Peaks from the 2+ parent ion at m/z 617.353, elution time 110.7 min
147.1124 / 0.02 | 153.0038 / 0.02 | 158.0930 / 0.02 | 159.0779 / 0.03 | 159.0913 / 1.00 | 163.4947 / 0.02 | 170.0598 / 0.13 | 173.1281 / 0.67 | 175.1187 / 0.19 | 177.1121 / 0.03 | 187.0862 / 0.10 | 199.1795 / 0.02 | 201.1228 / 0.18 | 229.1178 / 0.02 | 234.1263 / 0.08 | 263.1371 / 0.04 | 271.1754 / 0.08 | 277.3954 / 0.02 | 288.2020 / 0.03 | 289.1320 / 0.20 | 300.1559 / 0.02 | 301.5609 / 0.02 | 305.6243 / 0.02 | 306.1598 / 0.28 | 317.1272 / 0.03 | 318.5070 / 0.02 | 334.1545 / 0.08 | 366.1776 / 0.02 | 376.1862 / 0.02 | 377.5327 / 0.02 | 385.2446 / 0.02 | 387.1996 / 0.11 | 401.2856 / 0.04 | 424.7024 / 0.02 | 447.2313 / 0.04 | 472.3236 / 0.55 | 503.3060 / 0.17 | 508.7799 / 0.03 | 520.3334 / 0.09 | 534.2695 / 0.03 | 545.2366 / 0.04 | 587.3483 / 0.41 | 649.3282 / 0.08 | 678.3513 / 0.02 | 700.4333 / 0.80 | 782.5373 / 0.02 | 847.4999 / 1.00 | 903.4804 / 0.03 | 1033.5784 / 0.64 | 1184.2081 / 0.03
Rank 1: SIWFLDALLR
Probability correct: 99%
Molecular formula: C60H92N14O14
Intensity explained: 82%
Backbone bonds with an ion: 8 of 9
Order not shown by the fragments: S1-I2
What each peak is: y1 = 175.1187, y2 = 288.2020, y3 = 401.2856, y4 = 472.3236, y5 = 587.3483, y6 = 700.4333, y7 = 847.4999, y8 = 1033.5784, b2 = 201.1228, b3 = 387.1996, b4 = 534.2695, y1-NH3 = 158.0930, y2-NH3 = 271.1754, y8-NH3++ = 508.7799, a2 = 173.1281, internal LD = 229.1178, internal LDA = 300.1559, internal WF-CO = 306.1598, internal WF = 334.1545, internal FLD = 376.1862, imm. W = 159.0913

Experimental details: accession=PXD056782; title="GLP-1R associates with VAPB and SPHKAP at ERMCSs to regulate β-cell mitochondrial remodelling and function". Origin (species): Rattus norvegicus. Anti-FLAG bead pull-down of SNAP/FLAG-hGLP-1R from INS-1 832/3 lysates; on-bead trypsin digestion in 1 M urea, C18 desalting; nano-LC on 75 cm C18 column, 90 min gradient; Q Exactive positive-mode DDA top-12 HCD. Conditions of this sample: material: beta cell line (insulinoma cells); extract: anti-FLAG co-immunoprecipitate, on-bead tryptic digest. Proteins were subjected to digestion with trypsin. For these measurements the instrument was Q Exactive and fragmentation was done by HCD.